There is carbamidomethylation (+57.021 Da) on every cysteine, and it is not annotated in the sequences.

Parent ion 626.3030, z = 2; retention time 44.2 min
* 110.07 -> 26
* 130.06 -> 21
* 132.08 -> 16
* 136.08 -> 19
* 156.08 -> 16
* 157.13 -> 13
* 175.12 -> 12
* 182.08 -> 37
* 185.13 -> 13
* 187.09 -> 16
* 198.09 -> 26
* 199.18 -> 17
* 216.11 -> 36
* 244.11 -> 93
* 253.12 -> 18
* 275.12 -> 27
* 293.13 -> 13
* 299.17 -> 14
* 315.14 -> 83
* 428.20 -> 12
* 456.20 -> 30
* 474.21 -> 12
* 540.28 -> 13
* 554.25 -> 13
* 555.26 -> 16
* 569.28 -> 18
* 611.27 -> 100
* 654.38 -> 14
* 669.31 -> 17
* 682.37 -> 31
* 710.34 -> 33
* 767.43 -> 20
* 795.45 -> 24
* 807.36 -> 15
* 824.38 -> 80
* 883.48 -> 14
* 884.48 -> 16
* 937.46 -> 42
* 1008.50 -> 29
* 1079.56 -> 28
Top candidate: GWAINVGGGFHH, probability 99%
Modifications: none
Molecular formula: C58H78N18O14
Error: -2.4 ppm
Protein: Histone deacetylase 11 (HDAC11, Q96DB2)
Residues: 132-143
Assigned peaks:
* 110.07 -> 26 [imm(H)]
* 130.06 -> 21 [?]
* 132.08 -> 16 [?]
* 136.08 -> 19 [?]
* 156.08 -> 16 [y1]
* 157.13 -> 13 [internal AI-CO]
* 175.12 -> 12 [?]
* 182.08 -> 37 [?]
* 185.13 -> 13 [internal AI]
* 187.09 -> 16 [?]
* 198.09 -> 26 [?]
* 199.18 -> 17 [?]
* 216.11 -> 36 [a2]
* 244.11 -> 93 [b2]
* 253.12 -> 18 [?]
* 275.12 -> 27 [y2-H2O]
* 293.13 -> 13 [y2]
* 299.17 -> 14 [internal AIN]
* 315.14 -> 83 [b3]
* 428.20 -> 12 [?]
* 456.20 -> 30 [?]
* 474.21 -> 12 [?]
* 540.28 -> 13 [?]
* 554.25 -> 13 [y5]
* 555.26 -> 16 [?]
* 569.28 -> 18 [?]
* 611.27 -> 100 [y6]
* 654.38 -> 14 [?]
* 669.31 -> 17 [?]
* 682.37 -> 31 [?]
* 710.34 -> 33 [y7]
* 767.43 -> 20 [?]
* 795.45 -> 24 [?]
* 807.36 -> 15 [y8-NH3]
* 824.38 -> 80 [y8]
* 883.48 -> 14 [?]
* 884.48 -> 16 [?]
* 937.46 -> 42 [y9]
* 1008.50 -> 29 [y10]
* 1079.56 -> 28 [?]

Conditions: The sample is from Homo sapiens. How were the ions fragmented? By HCD.